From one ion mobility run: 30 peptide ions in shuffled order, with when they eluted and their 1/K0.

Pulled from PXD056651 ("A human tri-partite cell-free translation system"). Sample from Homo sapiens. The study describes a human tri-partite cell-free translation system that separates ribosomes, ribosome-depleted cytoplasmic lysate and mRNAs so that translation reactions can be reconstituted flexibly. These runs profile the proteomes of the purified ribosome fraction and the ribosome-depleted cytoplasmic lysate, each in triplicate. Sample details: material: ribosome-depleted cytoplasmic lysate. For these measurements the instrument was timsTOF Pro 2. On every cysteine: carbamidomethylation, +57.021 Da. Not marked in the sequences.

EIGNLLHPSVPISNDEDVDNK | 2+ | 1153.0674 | 71.8 min | 1.209
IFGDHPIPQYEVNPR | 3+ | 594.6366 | 59.5 min | 0.827
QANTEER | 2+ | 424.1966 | 2.2 min | 0.768
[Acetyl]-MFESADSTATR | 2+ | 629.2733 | 59.2 min | 0.952
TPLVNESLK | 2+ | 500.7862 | 41.5 min | 0.844
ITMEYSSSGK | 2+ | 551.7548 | 27.8 min | 0.835
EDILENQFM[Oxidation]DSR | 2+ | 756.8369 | 57.2 min | 1.015
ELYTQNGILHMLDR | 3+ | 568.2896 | 80.3 min | 0.820
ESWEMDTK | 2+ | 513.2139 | 33.2 min | 0.808
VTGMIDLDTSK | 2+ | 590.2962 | 54.5 min | 0.885
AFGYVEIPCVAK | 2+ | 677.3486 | 78.5 min | 0.962
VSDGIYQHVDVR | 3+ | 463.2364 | 38.0 min | 0.773
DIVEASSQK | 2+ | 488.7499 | 18.6 min | 0.805
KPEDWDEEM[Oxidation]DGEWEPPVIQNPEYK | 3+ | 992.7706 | 80.5 min | 0.995
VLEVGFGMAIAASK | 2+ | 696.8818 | 86.0 min | 1.064
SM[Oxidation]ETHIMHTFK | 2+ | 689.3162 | 22.2 min | 1.021
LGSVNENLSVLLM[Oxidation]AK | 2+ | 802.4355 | 70.4 min | 1.054
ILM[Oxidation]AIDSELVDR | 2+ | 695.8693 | 70.1 min | 1.008
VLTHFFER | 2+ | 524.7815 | 46.9 min | 0.872
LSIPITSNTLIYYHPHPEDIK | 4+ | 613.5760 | 81.2 min | 0.879
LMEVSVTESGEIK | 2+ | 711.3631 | 59.0 min | 0.978
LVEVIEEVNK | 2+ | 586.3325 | 57.7 min | 0.885
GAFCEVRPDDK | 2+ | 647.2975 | 24.9 min | 0.933
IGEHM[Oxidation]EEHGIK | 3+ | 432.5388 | 10.0 min | 0.721
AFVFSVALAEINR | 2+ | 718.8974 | 102.7 min | 0.998
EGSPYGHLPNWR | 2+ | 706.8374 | 52.5 min | 0.968
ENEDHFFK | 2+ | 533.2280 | 26.0 min | 0.851
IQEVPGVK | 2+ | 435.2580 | 31.2 min | 0.766
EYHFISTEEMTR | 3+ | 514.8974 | 51.2 min | 0.774
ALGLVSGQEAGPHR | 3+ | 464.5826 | 35.8 min | 0.768